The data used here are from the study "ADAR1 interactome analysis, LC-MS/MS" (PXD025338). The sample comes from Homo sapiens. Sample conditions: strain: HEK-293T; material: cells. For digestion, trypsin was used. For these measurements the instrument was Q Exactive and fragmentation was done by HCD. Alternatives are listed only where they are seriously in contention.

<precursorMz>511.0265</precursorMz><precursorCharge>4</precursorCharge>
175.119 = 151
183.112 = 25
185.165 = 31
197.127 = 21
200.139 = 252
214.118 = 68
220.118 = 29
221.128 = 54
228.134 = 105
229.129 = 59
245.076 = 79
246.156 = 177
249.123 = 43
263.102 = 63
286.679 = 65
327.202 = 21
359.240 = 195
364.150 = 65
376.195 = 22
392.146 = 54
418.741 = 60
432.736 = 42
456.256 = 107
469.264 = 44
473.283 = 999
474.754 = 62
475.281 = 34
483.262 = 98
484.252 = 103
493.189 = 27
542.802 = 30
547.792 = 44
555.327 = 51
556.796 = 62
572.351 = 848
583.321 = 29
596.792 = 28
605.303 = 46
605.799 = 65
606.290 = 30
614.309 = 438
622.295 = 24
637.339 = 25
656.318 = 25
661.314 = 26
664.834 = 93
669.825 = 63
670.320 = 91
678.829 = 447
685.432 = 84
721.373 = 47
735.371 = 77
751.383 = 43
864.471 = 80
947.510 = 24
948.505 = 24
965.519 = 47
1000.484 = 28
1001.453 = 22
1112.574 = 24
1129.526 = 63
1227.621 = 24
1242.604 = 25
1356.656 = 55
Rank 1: NIKHSGNITFDEIVNIAR
P(correct): 99%
PTMs: none | Mass error: +0.8 ppm | Explained intensity: 87% | Cleavages seen: 13 of 17 | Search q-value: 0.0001 | Source protein: Large ribosomal subunit protein uL11 (RPL12, P30050)
Annotation: 175.119 -> y1, 200.139 -> a2, 214.118 -> int(VN), 221.128 -> int(TF-CO), 228.134 -> b2, 229.129 -> y2-NH3, 245.076 -> int(DE), 246.156 -> y2, 249.123 -> int(TF), 263.102 -> int(FD), 286.679 -> y5++, 327.202 -> int(IVN), 359.240 -> y3, 364.150 -> int(TFD), 376.195 -> b7++, 392.146 -> int(FDE), 432.736 -> b8++, 456.256 -> y4-NH3, 473.283 -> y4, 475.281 -> b4-H2O, 483.262 -> b9++, 493.189 -> int(TFDE), 547.792 -> b10-H2O++, 555.327 -> y5-NH3, 556.796 -> b10++, 572.351 -> y5, 605.303 -> b11-H2O++, 605.799 -> b11-NH3++, 614.309 -> b11++, 637.339 -> b6, 669.825 -> b12-H2O++, 670.320 -> b12-NH3++, 678.829 -> b12++, 685.432 -> y6, 735.371 -> b13++, 751.383 -> b7, 864.471 -> b8, 947.510 -> b9-H2O, 948.505 -> b9-H2O isotope, 965.519 -> b9, 1112.574 -> b10, 1227.621 -> b11, 1356.656 -> b12